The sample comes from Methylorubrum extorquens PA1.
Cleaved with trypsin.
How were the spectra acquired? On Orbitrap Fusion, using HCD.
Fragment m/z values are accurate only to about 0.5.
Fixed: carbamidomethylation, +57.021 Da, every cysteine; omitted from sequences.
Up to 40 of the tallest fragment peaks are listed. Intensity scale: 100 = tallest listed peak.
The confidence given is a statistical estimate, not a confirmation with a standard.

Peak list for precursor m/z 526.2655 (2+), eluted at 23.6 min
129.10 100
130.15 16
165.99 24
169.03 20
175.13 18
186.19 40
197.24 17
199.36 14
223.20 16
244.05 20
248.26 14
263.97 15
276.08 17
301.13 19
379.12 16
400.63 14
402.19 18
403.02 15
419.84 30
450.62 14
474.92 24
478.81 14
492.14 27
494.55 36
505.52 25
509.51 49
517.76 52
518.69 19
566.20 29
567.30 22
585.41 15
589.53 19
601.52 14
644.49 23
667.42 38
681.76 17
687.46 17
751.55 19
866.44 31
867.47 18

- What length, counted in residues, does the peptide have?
  It has 10 residues.

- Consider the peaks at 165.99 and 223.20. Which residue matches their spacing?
  The difference is 57.21, which corresponds to glycine (G), residue mass 57.02.

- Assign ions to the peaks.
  {"165.99": "y_1", "223.20": "y_2", "566.20": "y_5", "751.55": "y_7", "866.44": "y_8", "186.19": "b_2", "301.13": "b_3", "169.03": "b_2-NH3", "867.47": "y_8 isotope"}

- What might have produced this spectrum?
  GKDGKPVFGM(ox) 95%

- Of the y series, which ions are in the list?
  y1, y2, y5, y7 and y8.

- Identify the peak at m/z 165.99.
  It is y_1 at m/z 165.99: the last residue (M), charge 1+.